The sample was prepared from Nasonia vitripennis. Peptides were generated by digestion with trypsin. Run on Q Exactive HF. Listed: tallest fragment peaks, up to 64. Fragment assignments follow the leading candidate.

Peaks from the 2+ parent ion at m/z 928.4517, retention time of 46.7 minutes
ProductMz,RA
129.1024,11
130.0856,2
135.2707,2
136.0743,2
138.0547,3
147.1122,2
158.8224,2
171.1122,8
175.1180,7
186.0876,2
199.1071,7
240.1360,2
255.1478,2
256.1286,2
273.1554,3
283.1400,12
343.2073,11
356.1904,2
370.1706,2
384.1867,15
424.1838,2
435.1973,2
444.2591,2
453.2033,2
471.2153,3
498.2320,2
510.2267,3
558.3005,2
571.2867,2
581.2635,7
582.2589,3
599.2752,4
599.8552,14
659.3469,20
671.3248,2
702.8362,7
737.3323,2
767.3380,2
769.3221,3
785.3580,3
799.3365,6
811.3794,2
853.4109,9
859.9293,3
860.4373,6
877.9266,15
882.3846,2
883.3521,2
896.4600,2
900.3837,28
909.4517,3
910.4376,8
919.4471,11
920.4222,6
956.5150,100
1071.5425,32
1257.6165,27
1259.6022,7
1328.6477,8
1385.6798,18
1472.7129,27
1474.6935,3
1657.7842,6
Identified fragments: 175.1180 y1 +R, 343.2073 y3 +PA, 444.2591 y4 +T, 558.3005 y5 +N, 659.3469 y6 +T, 956.5150 y9 +PTV, 1071.5425 y10 +D, 1257.6165 y11 +W, 1328.6477 y12 +A, 1385.6798 y13 +G, 1472.7129 y14 +S, 1657.7842 y16 +GQ, 877.9266 y17^2 +P, 199.1071 b2 +TP, 256.1286 b3 +G, 384.1867 b4 +Q, 471.2153 b5 +S, 599.2752 b7 +GA, 785.3580 b8 +W, 900.3837 b9 +D, 453.2033 b5-18, 510.2267 b6-18, 581.2635 b7-18, 582.2589 b7-17, 767.3380 b8-18, 883.3521 b9-17, 171.1122 a2, 356.1904 a4, 571.2867 a7, 919.4471 p-18^2, 186.0876 internal GQ, 283.1400 internal PGQ, 370.1706 internal PGQS, 498.2320 internal PGQSGA
Match: TPGQSGAWDPTVTNTPAR (high)
Monoisotopic mass: 1854.8860 Da; Intensity explained: 77%; Bonds covered: 14 of 17; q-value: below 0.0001; Measured neutral mass: 1854.889 Da; Residues the ladder does not order: P10-V12, P16-A17